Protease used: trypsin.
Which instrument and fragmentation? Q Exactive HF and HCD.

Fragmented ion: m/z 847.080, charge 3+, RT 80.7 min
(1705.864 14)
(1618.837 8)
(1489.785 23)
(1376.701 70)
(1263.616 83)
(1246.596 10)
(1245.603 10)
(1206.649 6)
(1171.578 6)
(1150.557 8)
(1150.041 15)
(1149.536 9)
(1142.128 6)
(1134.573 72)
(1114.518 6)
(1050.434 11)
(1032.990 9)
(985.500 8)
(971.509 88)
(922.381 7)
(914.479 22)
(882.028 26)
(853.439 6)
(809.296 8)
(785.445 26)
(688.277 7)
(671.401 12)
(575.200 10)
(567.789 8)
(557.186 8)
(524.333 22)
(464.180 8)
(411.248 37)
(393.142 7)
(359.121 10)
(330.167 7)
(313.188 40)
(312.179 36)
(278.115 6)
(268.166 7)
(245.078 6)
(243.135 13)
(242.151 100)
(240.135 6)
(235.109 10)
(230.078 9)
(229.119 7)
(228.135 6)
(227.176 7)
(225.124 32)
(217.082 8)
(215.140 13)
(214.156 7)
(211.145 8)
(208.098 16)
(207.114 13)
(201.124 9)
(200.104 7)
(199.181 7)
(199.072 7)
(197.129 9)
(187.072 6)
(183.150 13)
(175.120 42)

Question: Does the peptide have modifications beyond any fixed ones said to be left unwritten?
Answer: No modification to report.

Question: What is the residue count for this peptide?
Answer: 21 residues long.

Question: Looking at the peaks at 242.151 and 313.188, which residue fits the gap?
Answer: The gap amounts to 71.037; the matching residue is alanine (A) at residue mass 71.037.

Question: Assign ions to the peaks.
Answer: 175.12 [y1]; 312.18 [y2]; 411.25 [y3]; 524.33 [y4]; 671.40 [y5]; 785.45 [y6]; 914.48 [y7]; 971.51 [y8]; 1134.57 [y9]; 567.79 [y9++]; 1263.62 [y10]; 1376.70 [y11]; 1489.79 [y12]; 1618.84 [y13]; 1705.86 [y14]; 853.44 [y14++]; 1149.54 [y19++]; 242.15 [b2]; 313.19 [b3]; 1050.43 [b9]; 1245.60 [y10-H2O]; 1246.60 [y10-NH3]; 225.12 [b2-NH3]; 214.16 [a2]; 187.07 [GE internal]; 199.07 [ES-H2O internal]; 199.18 [II-CO internal]; 200.10 [QA internal]; 207.11 [AY-CO internal]; 215.14 [EI-CO internal]; 217.08 [ES internal]; 227.18 [II internal]; 230.08 [ND internal]; 235.11 [AY internal]; 243.14 [EI internal]; 245.08 [DE internal]; 278.12 [YN internal]; 330.17 [SEI internal]; 359.12 [NDE internal]; 393.14 [YND internal]; 464.18 [AYND internal]; 1150.04 [y19++ isotope]

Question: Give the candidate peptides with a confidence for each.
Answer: LQAYNDESEIIEYGENFIVHR
ID confidence: 0.99